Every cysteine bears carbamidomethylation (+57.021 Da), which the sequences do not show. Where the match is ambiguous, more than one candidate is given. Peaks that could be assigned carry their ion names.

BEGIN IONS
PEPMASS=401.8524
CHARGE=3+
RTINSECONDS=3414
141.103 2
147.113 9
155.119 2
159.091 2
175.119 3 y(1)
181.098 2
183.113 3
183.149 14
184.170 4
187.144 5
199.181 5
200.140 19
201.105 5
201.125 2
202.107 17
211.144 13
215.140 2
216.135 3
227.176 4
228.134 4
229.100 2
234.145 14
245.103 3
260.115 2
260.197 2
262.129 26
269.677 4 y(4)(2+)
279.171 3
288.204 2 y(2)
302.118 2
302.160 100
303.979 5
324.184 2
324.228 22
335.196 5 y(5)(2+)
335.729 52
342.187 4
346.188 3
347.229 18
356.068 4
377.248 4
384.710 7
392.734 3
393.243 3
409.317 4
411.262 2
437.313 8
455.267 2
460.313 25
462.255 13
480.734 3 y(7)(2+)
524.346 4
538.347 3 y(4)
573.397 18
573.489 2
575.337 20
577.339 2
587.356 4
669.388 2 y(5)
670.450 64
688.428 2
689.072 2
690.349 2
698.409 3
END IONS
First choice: ENCMMHLLR
Certainty: very likely
PTMs: only the fixed ones | Molecular formula: C48H82N16O14S3 | Monoisotopic mass: 1202.5359 Da | Precursor mass error: -0.4 ppm | Intensity explained: 4% | Backbone bonds with an ion: 5 of 8 | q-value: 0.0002 | Taxon: Bos taurus | Precursor neutral mass: 1202.535 Da
Probably mixed in: MPILISK (2+), giving y(1) at 147.113, b(2) at 229.100, y(2) at 234.145, b(3) at 342.187, y(3) at 347.229, b(4) at 455.267, y(4) at 460.313, y(5) at 573.397, y(6) at 670.450

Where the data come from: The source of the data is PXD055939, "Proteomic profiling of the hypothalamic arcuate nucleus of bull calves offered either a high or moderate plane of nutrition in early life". This one is from Bos taurus. The sample: material: hypothalamic arcuate nucleus. Enzyme used for proteolysis: trypsin. Mass spectrometer Q Exactive HF, fragmentation HCD.